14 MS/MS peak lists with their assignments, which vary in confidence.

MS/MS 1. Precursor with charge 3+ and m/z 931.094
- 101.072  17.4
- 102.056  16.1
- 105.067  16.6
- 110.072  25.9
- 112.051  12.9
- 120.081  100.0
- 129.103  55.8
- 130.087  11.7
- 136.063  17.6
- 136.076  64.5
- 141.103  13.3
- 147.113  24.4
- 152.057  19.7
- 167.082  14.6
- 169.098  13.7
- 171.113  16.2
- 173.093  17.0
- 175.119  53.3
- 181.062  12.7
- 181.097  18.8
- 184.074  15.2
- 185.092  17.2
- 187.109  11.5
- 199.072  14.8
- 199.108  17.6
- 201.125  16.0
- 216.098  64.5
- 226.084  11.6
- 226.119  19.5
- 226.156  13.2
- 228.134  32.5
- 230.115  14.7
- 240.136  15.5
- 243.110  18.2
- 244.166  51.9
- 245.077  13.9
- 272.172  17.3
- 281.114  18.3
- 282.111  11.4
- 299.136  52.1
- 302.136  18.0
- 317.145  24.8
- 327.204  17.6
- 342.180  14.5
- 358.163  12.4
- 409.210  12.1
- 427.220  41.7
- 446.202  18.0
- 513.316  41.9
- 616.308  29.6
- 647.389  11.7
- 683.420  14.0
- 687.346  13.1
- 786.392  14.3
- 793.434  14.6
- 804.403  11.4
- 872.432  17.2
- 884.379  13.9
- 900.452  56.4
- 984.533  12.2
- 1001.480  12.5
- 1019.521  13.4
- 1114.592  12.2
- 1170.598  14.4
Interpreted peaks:
- 147.113: y1+ +K
- 244.166: y2+ +P
- 884.379: y8+
- 216.098: b2+ +SQ
- 317.145: b3+ +T
- 129.103: y1-H2O+
- 130.087: y1-NH3+
- 226.156: y2-H2O+
- 327.204: y3-H3PO4+
- 199.072: b2-NH3+
- 299.136: b3-H2O+
- 446.202: b4-H2O+
- 358.163: internal-DLE
- 427.220: internal-PTLD
- 101.072: Imm-Q
- 102.056: Imm-E
- 120.081: Imm-F
- 136.076: Imm-Y
Suggested sequence: SQTFPTLDLEYLNQQESGDSLT(ph)PK (55%); or SQTFPTLDLEYLNQQES(ph)GDSLTPK (25%); or SQTFPTLDLEYLNQQESGDS(ph)LTPK (10%)
Species: Neurospora crassa

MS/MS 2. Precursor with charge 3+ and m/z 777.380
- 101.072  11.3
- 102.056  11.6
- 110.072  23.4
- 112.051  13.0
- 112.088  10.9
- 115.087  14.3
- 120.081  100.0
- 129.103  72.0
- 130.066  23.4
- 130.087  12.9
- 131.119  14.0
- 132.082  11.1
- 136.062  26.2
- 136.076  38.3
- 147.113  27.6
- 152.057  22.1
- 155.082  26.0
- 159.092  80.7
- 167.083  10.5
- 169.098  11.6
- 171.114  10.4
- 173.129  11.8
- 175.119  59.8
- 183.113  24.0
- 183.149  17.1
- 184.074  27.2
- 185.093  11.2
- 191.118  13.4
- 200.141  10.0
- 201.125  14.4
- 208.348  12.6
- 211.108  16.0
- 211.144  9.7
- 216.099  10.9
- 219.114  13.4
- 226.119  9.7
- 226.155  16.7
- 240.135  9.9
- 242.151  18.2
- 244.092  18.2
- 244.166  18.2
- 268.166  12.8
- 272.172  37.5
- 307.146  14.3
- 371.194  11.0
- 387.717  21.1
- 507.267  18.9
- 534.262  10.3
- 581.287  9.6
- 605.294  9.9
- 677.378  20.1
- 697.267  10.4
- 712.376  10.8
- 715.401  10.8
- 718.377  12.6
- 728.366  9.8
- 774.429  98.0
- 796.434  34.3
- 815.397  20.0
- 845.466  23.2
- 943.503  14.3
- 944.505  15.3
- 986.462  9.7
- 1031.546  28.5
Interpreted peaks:
- 175.119: y1+ +R
- 507.267: y4+ +FAN
- 677.378: y6+ +GI
- 774.429: y7+ +P
- 387.717: y7++
- 845.466: y8+ +A
- 1031.546: y9+ +W
- 211.108: b2-H2O+
- 815.397: b7-H3PO4+
- 102.056: a1+
- 201.125: a2+
- 226.119: internal-APG
- 268.166: internal-PGI
- 112.088: Imm-R-NH3
- 120.081: Imm-F
- 136.076: Imm-Y
- 159.092: Imm-W
Suggested sequence: (ac)-SVPKS(ph)EYLSSVWAPGIFANR (40%); or (ac)-S(ph)VPKSEYLSSVWAPGIFANR (25%); or (ac)-SVPKSEYLSS(ph)VWAPGIFANR (10%); or (ac)-SVPKSEYLS(ph)SVWAPGIFANR (5%); or anything else (20%)
Species: Neurospora crassa

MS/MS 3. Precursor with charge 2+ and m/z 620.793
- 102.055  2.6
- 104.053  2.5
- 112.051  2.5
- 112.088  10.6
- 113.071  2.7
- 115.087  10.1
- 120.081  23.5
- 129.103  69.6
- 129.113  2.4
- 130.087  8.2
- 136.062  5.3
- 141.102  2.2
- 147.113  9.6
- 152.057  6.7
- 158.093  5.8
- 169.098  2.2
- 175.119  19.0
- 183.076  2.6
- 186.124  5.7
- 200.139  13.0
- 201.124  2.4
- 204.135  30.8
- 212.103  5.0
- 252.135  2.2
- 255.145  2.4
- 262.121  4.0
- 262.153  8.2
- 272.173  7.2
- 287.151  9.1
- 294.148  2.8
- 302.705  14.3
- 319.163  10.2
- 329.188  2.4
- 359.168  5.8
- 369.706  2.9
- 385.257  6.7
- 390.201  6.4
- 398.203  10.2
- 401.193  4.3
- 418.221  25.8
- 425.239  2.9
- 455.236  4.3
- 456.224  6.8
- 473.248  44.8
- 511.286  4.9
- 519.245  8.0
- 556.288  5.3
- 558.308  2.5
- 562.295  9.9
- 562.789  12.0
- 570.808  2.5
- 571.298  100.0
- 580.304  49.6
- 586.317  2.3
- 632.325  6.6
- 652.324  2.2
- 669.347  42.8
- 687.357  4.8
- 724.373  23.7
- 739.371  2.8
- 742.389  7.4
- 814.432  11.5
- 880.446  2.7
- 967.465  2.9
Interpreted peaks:
- 147.113: y1+ +K
- 204.135: y2+ +G
- 319.163: y3+ +D
- 390.201: y4+ +A
- 519.245: y5+ +E
- 632.325: y6+ +L
- 329.188: b3+ +(ac)-SAK
- 129.103: y1-H2O+
- 130.087: y1-NH3+
- 186.124: y2-H2O+
- 814.432: y8-H3PO4+
- 183.076: b2-H2O+
- 398.203: b4-H3PO4+
- 511.286: b5-H3PO4+
- 102.055: a1+
Suggested sequence: (ac)-SAKS(ph)ILEADGK (98%)
Chemical formula: C49H86N13O22P
Matched intensity: 26%
Species: Neurospora crassa
Order taken from the database: S1-K3, S4-I5
Further peaks fit a co-eluting peptide: GGFRPAT(ph)PNSR (2+), giving y1+ 175.119, b3+ 262.121, y2+ 262.153, b4+ 418.221, y4+ 473.248, b6+ 586.317

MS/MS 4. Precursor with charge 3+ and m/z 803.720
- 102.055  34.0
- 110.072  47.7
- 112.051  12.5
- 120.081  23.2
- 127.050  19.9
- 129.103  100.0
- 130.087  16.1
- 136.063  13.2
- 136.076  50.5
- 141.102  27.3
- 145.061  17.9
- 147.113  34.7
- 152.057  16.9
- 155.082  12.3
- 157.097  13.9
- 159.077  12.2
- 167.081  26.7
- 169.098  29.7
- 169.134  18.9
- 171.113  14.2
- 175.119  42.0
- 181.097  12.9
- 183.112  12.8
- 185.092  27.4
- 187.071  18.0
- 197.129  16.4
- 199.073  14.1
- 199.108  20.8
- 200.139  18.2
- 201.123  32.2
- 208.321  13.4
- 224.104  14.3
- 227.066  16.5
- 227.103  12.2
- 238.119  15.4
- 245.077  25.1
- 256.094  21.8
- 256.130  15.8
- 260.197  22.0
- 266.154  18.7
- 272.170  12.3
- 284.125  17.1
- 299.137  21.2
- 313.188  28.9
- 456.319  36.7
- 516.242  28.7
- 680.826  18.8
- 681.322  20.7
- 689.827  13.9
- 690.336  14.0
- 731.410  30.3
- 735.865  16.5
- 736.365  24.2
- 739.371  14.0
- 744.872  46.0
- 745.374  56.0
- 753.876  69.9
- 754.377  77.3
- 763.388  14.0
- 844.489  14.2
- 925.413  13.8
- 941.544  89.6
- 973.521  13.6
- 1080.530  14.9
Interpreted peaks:
- 147.113: y1+ +K
- 260.197: y2+ +L
- 456.319: y4+ +PV
- 973.521: y9+
- 145.061: b2+ +GS
- 129.103: y1-H2O+
- 130.087: y1-NH3+
- 127.050: b2-H2O+
- 256.094: b3-H2O+
- 102.055: Imm-E
Suggested sequence: GSEDPASLAKT(ph)PTTEEASTPVLK (50%); or GSEDPASLAKTPT(ph)TEEASTPVLK (15%); or GSEDPASLAKTPTT(ph)EEASTPVLK (10%); or GSEDPAS(ph)LAKTPTTEEASTPVLK (5%); or anything else (20%)
Species: Neurospora crassa

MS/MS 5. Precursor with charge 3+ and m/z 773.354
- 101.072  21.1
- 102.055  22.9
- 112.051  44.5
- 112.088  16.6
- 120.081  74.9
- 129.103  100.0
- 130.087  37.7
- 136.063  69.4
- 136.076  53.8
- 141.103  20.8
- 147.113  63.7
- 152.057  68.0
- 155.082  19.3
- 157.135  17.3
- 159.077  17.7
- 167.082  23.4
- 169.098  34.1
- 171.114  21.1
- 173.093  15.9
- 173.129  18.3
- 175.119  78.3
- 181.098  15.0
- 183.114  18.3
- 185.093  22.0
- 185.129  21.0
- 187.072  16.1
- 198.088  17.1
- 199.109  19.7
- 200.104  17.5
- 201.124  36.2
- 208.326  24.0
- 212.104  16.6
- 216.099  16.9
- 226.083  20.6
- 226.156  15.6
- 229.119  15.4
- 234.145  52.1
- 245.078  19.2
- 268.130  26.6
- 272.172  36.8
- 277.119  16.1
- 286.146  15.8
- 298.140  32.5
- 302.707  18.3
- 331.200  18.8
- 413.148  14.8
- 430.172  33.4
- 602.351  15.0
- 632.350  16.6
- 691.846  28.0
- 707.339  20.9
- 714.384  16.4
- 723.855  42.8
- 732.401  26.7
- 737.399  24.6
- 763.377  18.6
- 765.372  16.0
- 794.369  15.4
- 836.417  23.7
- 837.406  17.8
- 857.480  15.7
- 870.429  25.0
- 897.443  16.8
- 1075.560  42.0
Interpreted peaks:
- 147.113: y1+ +K
- 234.145: y2+ +S
- 331.200: y3+ +P
- 857.480: y8+
- 1075.560: y10+ +SM
- 737.399: y14++
- 129.103: y1-H2O+
- 130.087: y1-NH3+
- 836.417: y16-NH3++
- 226.083: b2-NH3+
- 101.072: a1+
- 112.088: Imm-R-NH3
- 136.076: Imm-Y
Suggested sequence: QNSY(ph)GNTPSTISMTARPTPSK (35%); or QNS(ph)YGNTPSTISMTARPTPSK (30%); or QNSYGNT(ph)PSTISMTARPTPSK (25%)
Species: Neurospora crassa

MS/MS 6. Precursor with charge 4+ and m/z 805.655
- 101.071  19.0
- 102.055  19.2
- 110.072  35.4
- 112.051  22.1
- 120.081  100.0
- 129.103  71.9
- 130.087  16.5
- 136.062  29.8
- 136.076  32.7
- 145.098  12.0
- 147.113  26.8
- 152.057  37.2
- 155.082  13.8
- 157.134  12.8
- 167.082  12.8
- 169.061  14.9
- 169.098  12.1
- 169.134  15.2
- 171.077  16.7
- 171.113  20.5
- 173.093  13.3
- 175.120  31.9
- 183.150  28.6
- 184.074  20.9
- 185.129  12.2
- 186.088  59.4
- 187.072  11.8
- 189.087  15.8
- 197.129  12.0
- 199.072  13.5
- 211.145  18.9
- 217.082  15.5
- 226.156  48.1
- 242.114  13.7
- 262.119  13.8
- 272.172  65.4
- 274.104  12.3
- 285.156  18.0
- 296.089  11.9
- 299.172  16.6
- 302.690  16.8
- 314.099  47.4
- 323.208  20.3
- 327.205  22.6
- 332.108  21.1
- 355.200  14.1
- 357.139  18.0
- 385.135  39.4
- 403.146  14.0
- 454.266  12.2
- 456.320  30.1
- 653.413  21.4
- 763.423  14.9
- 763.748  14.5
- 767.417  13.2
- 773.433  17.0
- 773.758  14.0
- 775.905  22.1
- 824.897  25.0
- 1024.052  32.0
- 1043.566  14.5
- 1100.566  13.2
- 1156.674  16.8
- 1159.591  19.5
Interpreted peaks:
- 147.113: y1+ +K
- 1159.591: y11+
- 824.897: y15++
- 217.082: b2+ +ES
- 332.108: b3+ +D
- 403.146: b4+ +A
- 129.103: y1-H2O+
- 130.087: y1-NH3+
- 775.905: y15-H3PO4++
- 199.072: b2-H2O+
- 314.099: b3-H2O+
- 385.135: b4-H2O+
- 102.055: a1+
- 189.087: a2+
- 274.104: internal-SDA
- 285.156: internal-GQV
- 299.172: internal-LGQ
- 323.208: internal-PKP
- 101.071: Imm-Q
- 120.081: Imm-F
Suggested sequence: ESDALGQVATFNLPKPPKS(ph)PEEADLASSLK (55%); or anything else (45%)

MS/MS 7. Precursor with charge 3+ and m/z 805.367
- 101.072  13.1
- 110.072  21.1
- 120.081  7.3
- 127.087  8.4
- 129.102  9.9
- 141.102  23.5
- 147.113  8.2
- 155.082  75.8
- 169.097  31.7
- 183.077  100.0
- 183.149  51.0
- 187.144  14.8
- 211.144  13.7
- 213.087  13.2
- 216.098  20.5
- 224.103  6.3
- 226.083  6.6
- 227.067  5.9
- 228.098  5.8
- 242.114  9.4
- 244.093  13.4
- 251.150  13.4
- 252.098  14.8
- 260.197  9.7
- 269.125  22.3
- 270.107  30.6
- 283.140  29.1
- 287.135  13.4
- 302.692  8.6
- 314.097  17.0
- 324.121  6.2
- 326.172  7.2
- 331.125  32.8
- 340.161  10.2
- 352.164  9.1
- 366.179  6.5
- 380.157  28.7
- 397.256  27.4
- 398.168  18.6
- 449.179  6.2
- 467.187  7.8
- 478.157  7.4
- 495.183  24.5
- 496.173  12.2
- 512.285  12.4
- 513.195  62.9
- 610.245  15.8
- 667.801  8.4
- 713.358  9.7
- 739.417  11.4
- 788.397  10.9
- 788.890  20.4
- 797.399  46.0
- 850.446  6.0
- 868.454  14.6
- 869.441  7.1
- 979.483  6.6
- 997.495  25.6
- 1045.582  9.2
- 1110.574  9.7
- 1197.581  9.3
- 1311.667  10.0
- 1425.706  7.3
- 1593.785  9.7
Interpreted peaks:
- 147.113: y1+ +K
- 260.197: y2+ +L
- 397.256: y3+ +H
- 512.285: y4+ +D
- 739.417: y6+ +NL
- 868.454: y7+ +E
- 997.495: y8+ +E
- 1110.574: y9+ +I
- 1311.667: y12+ +GGS
- 1425.706: y13+ +N
- 713.358: y13++
- 1593.785: y15+ +PA
- 797.399: y15++
- 129.102: y1-H2O+
- 850.446: y7-H2O+
- 979.483: y8-H2O+
- 788.397: y15-H2O++
- 788.890: y15-NH3++
- 183.077: b2-H3PO4+
- 270.107: b3-H3PO4+
- 398.168: b4-H3PO4+
- 513.195: b5-H3PO4+
- 610.245: b6-H3PO4+
- 141.102: internal-PA-CO
- 169.097: internal-PA
- 183.149: internal-PI-CO
- 211.144: internal-PI
- 213.087: internal-DP
- 216.098: internal-SQ
- 244.093: internal-QD
- 251.150: internal-HL
- 269.125: internal-ASQ-H2O
- 283.140: internal-PAN
- 287.135: internal-ASQ
- 326.172: internal-DPI
- 331.125: internal-SQD
- 340.161: internal-PANG
- 366.179: internal-LDH
- 101.072: Imm-Q
- 110.072: Imm-H
Suggested sequence: (ac)-S(ph)ASQDPIPANGGSIEENLDHLK (65%); or (ac)-SAS(ph)QDPIPANGGSIEENLDHLK (35%)
Species: Neurospora crassa

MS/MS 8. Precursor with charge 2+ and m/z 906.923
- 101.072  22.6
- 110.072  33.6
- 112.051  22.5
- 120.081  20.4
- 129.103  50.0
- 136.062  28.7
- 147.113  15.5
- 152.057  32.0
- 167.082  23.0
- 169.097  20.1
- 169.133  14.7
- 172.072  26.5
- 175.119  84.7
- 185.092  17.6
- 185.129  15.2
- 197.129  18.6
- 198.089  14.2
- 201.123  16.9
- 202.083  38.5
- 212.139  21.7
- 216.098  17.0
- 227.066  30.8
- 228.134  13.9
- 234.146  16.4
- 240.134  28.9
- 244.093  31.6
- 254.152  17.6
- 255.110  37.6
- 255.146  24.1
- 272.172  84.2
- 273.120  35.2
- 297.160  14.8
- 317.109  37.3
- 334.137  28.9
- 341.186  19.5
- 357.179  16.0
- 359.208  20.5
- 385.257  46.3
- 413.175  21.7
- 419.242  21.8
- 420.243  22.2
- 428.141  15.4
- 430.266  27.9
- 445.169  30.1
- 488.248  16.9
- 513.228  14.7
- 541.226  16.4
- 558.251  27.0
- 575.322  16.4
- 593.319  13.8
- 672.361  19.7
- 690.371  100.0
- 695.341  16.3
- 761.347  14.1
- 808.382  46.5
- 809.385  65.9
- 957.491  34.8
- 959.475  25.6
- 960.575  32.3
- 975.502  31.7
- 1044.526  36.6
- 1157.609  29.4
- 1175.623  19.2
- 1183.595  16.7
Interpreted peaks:
- 175.119: y1+ +R
- 272.172: y2+ +P
- 359.208: y3+ +S
- 593.319: y5+ +PH
- 690.371: y6+ +P
- 975.502: y9+ +PTS
- 488.248: y9++
- 202.083: b2+ +SN
- 317.109: b3+ +D
- 445.169: b4+ +Q
- 558.251: b5+ +L
- 255.146: y2-NH3+
- 672.361: y6-H2O+
- 957.491: y9-H2O+
- 1044.526: y10-H3PO4+
- 1157.609: y11-H3PO4+
- 428.141: b4-NH3+
- 541.226: b5-NH3+
- 357.179: internal-DQL
- 101.072: Imm-Q
- 110.072: Imm-H
Suggested sequence: SNDQLLS(ph)PTSPPHSPR (85%); or anything else (15%)
Chemical formula: C73H118N23O29P
Matched intensity: 41%
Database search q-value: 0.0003
Species: Neurospora crassa
Order taken from the database: S1-N2, L6-S7, P8-S10, P12-H13

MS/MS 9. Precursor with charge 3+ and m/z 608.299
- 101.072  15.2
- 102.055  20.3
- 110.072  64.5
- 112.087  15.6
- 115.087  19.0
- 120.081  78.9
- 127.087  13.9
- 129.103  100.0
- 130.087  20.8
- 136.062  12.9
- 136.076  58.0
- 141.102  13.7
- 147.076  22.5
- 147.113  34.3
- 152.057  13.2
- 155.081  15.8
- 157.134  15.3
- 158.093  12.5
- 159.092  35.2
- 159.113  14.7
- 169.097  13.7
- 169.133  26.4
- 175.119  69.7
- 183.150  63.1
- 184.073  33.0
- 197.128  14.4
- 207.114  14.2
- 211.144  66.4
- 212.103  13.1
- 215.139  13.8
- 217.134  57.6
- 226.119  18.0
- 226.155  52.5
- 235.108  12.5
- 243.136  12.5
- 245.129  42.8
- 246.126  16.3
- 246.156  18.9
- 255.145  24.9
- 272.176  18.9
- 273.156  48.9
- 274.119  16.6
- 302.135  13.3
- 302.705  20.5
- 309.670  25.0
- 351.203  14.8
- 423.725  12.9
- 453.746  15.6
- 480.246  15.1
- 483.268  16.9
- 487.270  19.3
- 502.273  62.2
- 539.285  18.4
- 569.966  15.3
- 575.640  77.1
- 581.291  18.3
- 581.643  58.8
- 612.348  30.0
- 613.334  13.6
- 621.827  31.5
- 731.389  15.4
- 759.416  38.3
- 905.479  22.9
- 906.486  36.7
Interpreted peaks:
- 175.119: y1+ +R
- 246.156: y2+ +A
- 309.670: y5++ +RES
- 423.725: y7++ +ID
- 621.827: y11++
- 158.093: y1-NH3+
- 226.119: b3-H2O+
- 483.268: b5-H3PO4+
- 575.640: p-H3PO4+++
- 102.055: Imm-E
- 112.087: Imm-R-NH3
Suggested sequence: GSVRT(ph)PLGEIDRESAR (75%); or GS(ph)VRTPLGEIDRESAR (15%)
Species: Neurospora crassa

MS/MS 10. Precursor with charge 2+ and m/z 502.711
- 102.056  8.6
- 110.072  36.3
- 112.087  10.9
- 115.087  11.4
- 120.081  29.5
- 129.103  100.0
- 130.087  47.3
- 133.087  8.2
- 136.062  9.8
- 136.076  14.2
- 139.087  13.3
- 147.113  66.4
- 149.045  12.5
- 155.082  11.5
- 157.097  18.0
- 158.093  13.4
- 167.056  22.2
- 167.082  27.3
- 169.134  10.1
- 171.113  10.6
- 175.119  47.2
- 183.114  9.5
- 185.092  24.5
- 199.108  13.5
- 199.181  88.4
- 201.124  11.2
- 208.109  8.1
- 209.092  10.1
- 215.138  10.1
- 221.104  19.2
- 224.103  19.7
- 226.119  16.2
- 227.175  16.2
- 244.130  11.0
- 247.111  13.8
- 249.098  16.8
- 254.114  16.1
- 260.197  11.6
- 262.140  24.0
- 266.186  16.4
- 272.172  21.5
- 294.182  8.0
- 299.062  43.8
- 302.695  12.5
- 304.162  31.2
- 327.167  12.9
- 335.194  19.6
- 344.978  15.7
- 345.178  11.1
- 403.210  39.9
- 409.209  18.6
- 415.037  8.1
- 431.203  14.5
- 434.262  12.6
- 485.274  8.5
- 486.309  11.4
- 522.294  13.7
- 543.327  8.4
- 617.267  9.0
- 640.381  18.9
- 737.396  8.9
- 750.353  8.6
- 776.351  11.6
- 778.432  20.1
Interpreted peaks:
- 147.113: y1+ +K
- 262.140: y2+ +D
- 409.209: y3+ +F
- 522.294: y4+ +L
- 327.167: y5++ +M
- 129.103: y1-H2O+
- 130.087: y1-NH3+
- 244.130: y2-H2O+
- 167.082: b2-H3PO4+
- 254.114: b3-H3PO4+
- 120.081: Imm-F
Suggested sequence: S(ph)PSMLFDK (65%); or SPS(ph)MLFDK (30%)
Species: Neurospora crassa

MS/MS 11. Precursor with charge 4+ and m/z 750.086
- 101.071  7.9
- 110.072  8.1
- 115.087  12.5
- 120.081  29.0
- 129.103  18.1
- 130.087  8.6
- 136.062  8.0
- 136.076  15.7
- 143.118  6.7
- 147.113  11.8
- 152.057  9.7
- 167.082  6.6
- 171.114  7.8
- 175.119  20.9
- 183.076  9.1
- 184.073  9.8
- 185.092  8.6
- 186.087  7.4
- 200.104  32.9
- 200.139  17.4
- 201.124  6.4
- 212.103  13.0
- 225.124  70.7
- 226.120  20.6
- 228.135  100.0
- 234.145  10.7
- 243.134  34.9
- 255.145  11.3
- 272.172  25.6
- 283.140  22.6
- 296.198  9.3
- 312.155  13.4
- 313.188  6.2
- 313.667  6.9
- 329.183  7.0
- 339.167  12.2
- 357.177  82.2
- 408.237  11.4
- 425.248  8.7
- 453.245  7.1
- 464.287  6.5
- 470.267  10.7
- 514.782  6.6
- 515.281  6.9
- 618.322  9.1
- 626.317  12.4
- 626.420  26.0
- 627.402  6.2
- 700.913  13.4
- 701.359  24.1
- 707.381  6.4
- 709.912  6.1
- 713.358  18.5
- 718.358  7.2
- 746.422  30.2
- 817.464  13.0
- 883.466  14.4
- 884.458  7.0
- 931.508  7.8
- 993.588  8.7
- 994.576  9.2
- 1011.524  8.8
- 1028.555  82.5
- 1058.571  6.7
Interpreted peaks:
- 175.119: y1+ +R
- 272.172: y2+ +P
- 313.667: y5++ +PQE
- 713.358: y6+ +S
- 883.466: y8+ +GL
- 1011.524: y9+ +Q
- 255.145: y2-NH3+
- 283.140: internal-PQG
- 101.071: Imm-Q
- 110.072: Imm-H
- 120.081: Imm-F
- 136.076: Imm-Y
Suggested sequence: SGSSANMYAHS(ph)PSLFSPQGQGLSPQEPR (15%); or SGSSANMYAHSPSLFS(ph)PQGQGLSPQEPR (10%); or S(ph)GSSANMYAHSPSLFSPQGQGLSPQEPR (10%); or SGSS(ph)ANMYAHSPSLFSPQGQGLSPQEPR (10%); or anything else (55%)

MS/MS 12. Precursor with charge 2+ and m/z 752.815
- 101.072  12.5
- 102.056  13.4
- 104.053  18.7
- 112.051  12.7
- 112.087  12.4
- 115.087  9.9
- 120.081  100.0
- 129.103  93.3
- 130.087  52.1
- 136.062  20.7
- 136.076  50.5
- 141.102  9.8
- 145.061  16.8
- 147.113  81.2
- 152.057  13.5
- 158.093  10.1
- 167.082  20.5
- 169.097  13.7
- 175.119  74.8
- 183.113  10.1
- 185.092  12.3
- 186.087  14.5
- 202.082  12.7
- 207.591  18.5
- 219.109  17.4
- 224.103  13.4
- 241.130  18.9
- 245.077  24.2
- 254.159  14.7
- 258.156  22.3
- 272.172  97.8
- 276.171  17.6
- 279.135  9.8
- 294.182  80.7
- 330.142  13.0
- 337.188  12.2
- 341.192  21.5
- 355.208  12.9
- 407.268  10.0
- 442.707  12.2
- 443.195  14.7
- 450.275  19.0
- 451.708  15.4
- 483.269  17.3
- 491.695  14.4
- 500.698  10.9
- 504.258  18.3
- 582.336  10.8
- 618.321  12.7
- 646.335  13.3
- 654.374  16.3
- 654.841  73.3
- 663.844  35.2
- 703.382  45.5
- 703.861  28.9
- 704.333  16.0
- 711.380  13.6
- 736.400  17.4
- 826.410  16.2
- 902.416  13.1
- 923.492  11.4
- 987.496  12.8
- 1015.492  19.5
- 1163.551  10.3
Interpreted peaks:
- 147.113: y1+ +K
- 294.182: y2+ +F
- 407.268: y3+ +L
- 736.400: y6+ +QNS
- 258.156: b2+ +TR
- 129.103: y1-H2O+
- 130.087: y1-NH3+
- 276.171: y2-H2O+
- 443.195: y7-H2O++
- 241.130: b2-NH3+
- 341.192: b3-H3PO4+
- 504.258: b4-H3PO4+
- 500.698: b8-H3PO4++
- 330.142: internal-QNS
- 101.072: Imm-Q
- 112.087: Imm-R-NH3
- 120.081: Imm-F
- 136.076: Imm-Y
Suggested sequence: TRT(ph)YS(ph)QNSLFK (75%); or TRT(ph)YSQNS(ph)LFK (15%)
Species: Neurospora crassa

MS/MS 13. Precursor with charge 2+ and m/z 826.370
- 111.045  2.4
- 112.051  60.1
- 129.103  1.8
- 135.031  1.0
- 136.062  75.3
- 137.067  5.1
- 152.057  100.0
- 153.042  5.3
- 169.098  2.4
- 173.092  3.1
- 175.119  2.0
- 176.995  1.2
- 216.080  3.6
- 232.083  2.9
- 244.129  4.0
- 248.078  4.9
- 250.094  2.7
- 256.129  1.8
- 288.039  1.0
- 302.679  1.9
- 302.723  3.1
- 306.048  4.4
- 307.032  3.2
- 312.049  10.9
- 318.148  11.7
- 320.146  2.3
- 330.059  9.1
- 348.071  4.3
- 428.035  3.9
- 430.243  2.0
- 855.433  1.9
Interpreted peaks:
- 175.119: y1+ +R
- 430.243: y4+ +PSA
- 173.092: b2+ +TA
- 244.129: b3+ +A
- 855.433: y9-H3PO4+
Suggested sequence: TAAAPASEPSATS(ph)PSAR (50%); or TAAAPAS(ph)EPSATSPSAR (20%); or TAAAPASEPS(ph)ATSPSAR (10%); or TAAAPASEPSAT(ph)SPSAR (10%)
Species: Neurospora crassa

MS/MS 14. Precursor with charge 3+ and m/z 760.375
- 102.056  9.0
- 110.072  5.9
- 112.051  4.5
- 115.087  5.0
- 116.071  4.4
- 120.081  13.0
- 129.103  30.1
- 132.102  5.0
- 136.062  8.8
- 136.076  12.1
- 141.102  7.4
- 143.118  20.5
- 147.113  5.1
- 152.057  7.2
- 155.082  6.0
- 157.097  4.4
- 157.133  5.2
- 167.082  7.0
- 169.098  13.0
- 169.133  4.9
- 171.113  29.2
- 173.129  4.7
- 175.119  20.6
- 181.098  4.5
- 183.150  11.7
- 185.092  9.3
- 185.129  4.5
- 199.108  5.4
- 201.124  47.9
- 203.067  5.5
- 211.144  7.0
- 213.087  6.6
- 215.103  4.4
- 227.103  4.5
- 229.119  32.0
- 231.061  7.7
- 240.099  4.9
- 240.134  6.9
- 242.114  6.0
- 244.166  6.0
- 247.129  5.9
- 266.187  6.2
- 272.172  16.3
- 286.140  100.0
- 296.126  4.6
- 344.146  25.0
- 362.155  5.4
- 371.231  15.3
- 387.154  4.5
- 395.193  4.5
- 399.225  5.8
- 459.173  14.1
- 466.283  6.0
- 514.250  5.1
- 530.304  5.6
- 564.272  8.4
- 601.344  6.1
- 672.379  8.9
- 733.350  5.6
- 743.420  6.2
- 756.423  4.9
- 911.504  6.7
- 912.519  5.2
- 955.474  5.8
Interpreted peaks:
- 147.113: y1+ +K
- 244.166: y2+ +P
- 171.113: y3++ +P
- 157.097: b3++ +SKP
- 129.103: y1-H2O+
- 199.108: b2-NH3+
- 102.056: Imm-E
Suggested sequence: SKPTTPSNEQAGGPS(ph)KPPPPPK (25%); or S(ph)KPTTPSNEQAGGPSKPPPPPK (20%); or SKPTT(ph)PSNEQAGGPSKPPPPPK (10%); or anything else (45%)

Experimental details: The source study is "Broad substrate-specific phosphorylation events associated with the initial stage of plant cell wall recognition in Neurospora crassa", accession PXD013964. The biological source of the sample is Neurospora crassa. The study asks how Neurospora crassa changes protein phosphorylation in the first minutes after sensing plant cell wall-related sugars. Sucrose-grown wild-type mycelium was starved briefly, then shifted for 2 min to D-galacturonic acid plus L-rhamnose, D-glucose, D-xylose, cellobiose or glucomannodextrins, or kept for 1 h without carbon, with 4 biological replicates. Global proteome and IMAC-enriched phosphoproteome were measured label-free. Protein cleavage by trypsin. Data acquired on Q Exactive.